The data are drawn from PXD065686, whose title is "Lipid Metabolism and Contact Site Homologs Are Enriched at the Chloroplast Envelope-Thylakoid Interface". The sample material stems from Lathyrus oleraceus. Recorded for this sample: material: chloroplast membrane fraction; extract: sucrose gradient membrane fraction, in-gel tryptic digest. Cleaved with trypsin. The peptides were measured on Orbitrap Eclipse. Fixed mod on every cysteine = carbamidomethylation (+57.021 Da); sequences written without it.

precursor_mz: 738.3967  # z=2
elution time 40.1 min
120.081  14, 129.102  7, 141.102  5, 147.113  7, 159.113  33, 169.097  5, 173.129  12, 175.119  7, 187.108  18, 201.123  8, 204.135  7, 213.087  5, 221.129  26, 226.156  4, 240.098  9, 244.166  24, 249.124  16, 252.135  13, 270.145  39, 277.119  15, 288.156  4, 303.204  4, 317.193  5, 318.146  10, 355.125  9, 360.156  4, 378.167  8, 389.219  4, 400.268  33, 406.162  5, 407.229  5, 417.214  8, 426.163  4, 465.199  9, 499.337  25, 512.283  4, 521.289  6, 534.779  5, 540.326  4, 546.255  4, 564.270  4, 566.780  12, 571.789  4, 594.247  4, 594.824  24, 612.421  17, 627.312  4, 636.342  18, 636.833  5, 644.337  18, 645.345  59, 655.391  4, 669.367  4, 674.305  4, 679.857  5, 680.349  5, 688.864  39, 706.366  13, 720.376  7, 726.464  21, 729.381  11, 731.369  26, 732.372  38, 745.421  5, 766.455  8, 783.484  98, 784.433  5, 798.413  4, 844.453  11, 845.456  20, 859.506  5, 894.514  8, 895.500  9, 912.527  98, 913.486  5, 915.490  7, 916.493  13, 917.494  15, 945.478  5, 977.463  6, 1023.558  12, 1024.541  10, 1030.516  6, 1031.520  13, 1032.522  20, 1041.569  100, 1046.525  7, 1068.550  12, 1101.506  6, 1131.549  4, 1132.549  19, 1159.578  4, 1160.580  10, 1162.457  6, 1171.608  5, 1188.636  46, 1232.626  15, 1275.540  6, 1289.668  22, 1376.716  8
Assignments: 147.113: y1 +K, 244.166: y2 +P, 400.268: y3 +R, 499.337: y4 +V, 612.421: y5 +L, 726.464: y6 +N, 783.484: y7 +G, 912.527: y8 +E, 1041.569: y9 +E, 521.289: y9^2+, 1188.636: y10 +F, 594.824: y10^2+, 645.345: y11^2+ +T, 1376.716: y12 +S, 688.864: y12^2+, 187.108: b2 +VS, 288.156: b3 +T, 564.270: b5 +FE, 977.463: b9, 1232.626: b11 +VR, 129.102: y1-H2O, 226.156: y2-H2O, 766.455: y7-NH3, 894.514: y8-H2O, 895.500: y8-NH3, 1023.558: y9-H2O, 1024.541: y9-NH3, 512.283: y9-H2O^2+, 1171.608: y10-NH3, 636.342: y11-H2O^2+, 636.833: y11-NH3^2+, 679.857: y12-H2O^2+, 680.349: y12-NH3^2+, 169.097: b2-H2O, 270.145: b3-H2O, 417.214: b4-H2O, 546.255: b5-H2O, 159.113: a2, 221.129: internal TF-CO, 249.124: internal TF, 277.119: internal FE, 360.156: internal TFE-H2O, 378.167: internal TFE, 406.162: internal FEE, 465.199: internal STFE, 120.081: immonium F
Match: VSTFEEGNLVRPK, confident
Modified residues: none | Theoretical neutral mass: 1474.7780 Da | Matched intensity: 65% | Bonds covered: 12 of 12 | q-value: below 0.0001 | Protein: Methyltransferase domain-containing protein (KIW84_073689, A0A9D4VQQ2) | Species: Pisum sativum
Probable co-eluting peptide: SVEQDALSPTEAAR [z=2] - 175.119: y1, 317.193: y3, 644.337: y6, 731.369: y7, 844.453: y8, 915.490: y9, 1030.516: y10